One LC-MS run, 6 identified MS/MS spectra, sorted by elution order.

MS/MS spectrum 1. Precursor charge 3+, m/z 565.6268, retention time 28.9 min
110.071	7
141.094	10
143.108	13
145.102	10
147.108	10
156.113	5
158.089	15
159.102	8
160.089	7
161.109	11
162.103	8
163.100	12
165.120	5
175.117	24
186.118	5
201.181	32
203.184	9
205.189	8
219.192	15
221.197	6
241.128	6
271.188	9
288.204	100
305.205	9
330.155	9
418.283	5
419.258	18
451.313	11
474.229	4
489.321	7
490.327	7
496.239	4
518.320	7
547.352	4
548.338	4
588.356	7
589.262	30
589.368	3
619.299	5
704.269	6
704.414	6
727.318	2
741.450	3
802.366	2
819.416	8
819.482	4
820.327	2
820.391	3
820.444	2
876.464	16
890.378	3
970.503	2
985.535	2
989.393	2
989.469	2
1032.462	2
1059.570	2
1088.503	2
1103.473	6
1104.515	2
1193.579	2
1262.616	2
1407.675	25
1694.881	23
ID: [iTRAQ8plex]-NVADDTRSEDLR
Conf.: 99%
Calculated mass: 1693.8538 Da
Observed mass: 1693.859 Da
Fragment matches:
m/z 288.204: y2
m/z 1407.675: b10
m/z 175.117: y1
m/z 419.258: b1
m/z 876.464: y7
m/z 819.416: b5
m/z 490.327: a2
m/z 518.320: b2
m/z 619.299: y5
m/z 496.239: y8(2+)
m/z 474.229: int. TRSE
m/z 589.368: b3
m/z 1088.503: y9-18

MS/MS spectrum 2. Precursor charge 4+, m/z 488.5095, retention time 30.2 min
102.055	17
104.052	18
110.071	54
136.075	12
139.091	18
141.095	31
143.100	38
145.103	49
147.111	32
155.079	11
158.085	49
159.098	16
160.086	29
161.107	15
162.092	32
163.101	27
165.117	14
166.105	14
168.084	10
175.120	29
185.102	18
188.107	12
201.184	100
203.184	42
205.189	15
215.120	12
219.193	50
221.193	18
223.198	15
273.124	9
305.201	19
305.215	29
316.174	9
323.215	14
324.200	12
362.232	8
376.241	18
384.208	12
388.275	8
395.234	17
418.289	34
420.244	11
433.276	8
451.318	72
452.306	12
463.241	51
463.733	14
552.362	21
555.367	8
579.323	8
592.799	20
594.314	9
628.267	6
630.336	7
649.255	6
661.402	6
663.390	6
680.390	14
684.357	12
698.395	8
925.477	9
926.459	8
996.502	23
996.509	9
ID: [iTRAQ8plex]-ARDYDAMGSQTK[iTRAQ8plex]
Conf.: 90%
Calculated mass: 1950.0090 Da
Observed mass: 1950.009 Da
Fragment matches:
m/z 451.318: y1
m/z 463.241: b5(2+)
m/z 305.215: tag ion
m/z 552.362: y2
m/z 592.799: b8(2+)
m/z 104.052: immonium M
m/z 136.075: immonium Y
m/z 324.200: b3(2+)
m/z 996.509: b6
m/z 925.477: b5
m/z 663.390: y3-17

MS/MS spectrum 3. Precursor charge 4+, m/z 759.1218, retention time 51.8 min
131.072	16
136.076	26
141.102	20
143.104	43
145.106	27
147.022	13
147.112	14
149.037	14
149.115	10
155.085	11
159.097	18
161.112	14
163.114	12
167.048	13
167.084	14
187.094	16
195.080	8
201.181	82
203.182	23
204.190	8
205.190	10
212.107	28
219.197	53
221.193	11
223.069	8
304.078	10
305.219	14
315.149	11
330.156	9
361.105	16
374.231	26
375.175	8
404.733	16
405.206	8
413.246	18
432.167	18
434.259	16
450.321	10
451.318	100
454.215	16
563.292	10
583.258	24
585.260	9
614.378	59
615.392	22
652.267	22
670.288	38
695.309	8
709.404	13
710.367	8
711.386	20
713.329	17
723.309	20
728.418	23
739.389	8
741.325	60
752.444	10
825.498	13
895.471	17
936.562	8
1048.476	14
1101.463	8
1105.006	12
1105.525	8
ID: [iTRAQ8plex]-C[Methylthio]ESAPGC[Methylthio]GVWQRPVIDNPNYK[iTRAQ8plex]
Conf.: 90%
Calculated mass: 3032.4590 Da
Observed mass: 3032.458 Da
Fragment matches:
m/z 451.318: y1
m/z 741.325: b4
m/z 614.378: y2
m/z 670.288: b3
m/z 136.076: immonium Y
m/z 583.258: b2
m/z 728.418: y3
m/z 652.267: b3-18
m/z 723.309: b4-18
m/z 711.386: y3-17
m/z 413.246: y4(2+)
m/z 713.329: a4
m/z 454.215: b1
m/z 404.733: y4-17(2+)
m/z 1105.006: b17(2+)
m/z 304.078: int. PGC[Methylthio]

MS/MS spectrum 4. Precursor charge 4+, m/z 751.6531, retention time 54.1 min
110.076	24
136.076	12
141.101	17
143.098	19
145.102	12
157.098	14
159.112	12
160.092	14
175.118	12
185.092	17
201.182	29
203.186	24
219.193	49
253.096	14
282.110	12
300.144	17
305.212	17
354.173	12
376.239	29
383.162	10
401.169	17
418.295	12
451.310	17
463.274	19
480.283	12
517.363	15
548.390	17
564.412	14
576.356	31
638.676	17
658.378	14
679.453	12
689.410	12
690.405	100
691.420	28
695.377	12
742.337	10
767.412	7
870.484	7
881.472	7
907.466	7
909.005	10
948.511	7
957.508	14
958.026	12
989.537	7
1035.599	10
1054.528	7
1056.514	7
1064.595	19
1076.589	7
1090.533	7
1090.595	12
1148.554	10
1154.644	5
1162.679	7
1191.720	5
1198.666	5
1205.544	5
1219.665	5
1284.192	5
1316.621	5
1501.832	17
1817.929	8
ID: [iTRAQ8plex]-ASLNPSDTPPSVVNEDFLHDLK[iTRAQ8plex]
Conf.: 90%
Calculated mass: 3002.5810 Da
Observed mass: 3002.583 Da
Fragment matches:
m/z 690.405: b4
m/z 576.356: b3
m/z 463.274: b2
m/z 305.212: tag ion
m/z 451.310: y1
m/z 638.676: y14(3+)
m/z 564.412: y2
m/z 957.508: y14(2+)
m/z 480.283: int. PPSVV
m/z 909.005: y13(2+)
m/z 767.412: y10(2+)
m/z 948.511: y14-18(2+)
m/z 989.537: b7

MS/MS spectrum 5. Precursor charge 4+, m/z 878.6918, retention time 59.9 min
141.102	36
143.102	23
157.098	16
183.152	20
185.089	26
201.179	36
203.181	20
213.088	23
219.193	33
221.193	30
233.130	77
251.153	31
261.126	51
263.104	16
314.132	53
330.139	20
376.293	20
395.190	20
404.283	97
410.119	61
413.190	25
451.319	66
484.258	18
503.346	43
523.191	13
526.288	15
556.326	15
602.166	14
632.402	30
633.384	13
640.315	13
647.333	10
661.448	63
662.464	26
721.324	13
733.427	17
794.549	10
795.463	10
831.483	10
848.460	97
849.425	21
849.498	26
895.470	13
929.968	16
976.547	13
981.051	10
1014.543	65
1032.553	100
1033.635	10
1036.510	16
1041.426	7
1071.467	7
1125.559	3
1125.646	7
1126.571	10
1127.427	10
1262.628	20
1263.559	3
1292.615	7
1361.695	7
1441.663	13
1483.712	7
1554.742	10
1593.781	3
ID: [iTRAQ8plex]-VVETDPSPYC[Methylthio]IVAPDTVIHC[Methylthio]EGEPIK[iTRAQ8plex]
Conf.: 99%
Calculated mass: 3510.7368 Da
Observed mass: 3510.738 Da
Fragment matches:
m/z 1032.553: b7
m/z 848.460: b5
m/z 404.283: b1
m/z 451.319: y1
m/z 1014.543: b7-18
m/z 661.448: y3
m/z 410.119: int. PYC[Methylthio]
m/z 314.132: int. TDP
m/z 503.346: b2
m/z 632.402: b3
m/z 213.088: int. DP
m/z 376.293: a1
m/z 1262.628: y8
m/z 733.427: b4
m/z 929.968: y14(2+)
m/z 526.288: int. PDTVI
m/z 976.547: y6
m/z 1441.663: b10
m/z 1554.742: b11
m/z 1125.559: y7

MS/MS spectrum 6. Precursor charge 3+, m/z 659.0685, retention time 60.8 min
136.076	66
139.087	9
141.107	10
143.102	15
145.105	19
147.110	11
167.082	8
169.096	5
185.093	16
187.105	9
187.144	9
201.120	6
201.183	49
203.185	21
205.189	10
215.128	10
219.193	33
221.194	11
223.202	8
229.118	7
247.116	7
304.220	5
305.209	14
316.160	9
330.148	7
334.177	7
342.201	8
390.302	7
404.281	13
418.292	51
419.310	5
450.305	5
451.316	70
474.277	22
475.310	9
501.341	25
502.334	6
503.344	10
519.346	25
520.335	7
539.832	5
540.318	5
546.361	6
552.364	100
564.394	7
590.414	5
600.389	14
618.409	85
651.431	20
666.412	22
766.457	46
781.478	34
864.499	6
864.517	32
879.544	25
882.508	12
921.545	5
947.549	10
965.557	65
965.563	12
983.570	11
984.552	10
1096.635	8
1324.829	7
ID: [iTRAQ8plex]-LTVYTTLIDVTK[iTRAQ8plex]
Conf.: 99%
Calculated mass: 1974.1863 Da
Observed mass: 1974.184 Da
Fragment matches:
m/z 552.364: y2
m/z 618.409: b3
m/z 451.316: y1
m/z 136.076: immonium Y
m/z 418.292: b1
m/z 766.457: y4
m/z 781.478: b4
m/z 864.517: b5-18
m/z 501.341: b2-18
m/z 879.544: y5
m/z 519.346: b2
m/z 651.431: y3
m/z 305.209: tag ion
m/z 965.563: b6-18
m/z 882.508: b5
m/z 983.570: b6
m/z 342.201: int. LID
m/z 1096.635: b7
m/z 390.302: a1
m/z 229.118: int. ID
m/z 590.414: a3

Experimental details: The sample material stems from Homo sapiens. The study examines how the proteome of the human lung adenocarcinoma cell line Calu-3 changes on SARS-CoV-2 infection. Infection was done with and without calpeptin, a cysteine protease inhibitor that acts on the viral protease Mpro and on host cathepsin L and calpain. Each sample was fractionated, apparently by cation exchange, and the fractions were analysed by LC-MS/MS. The sample: strain: Calu-3; material: cells. The peptides result from digestion with trypsin. Run on TripleTOF 5600.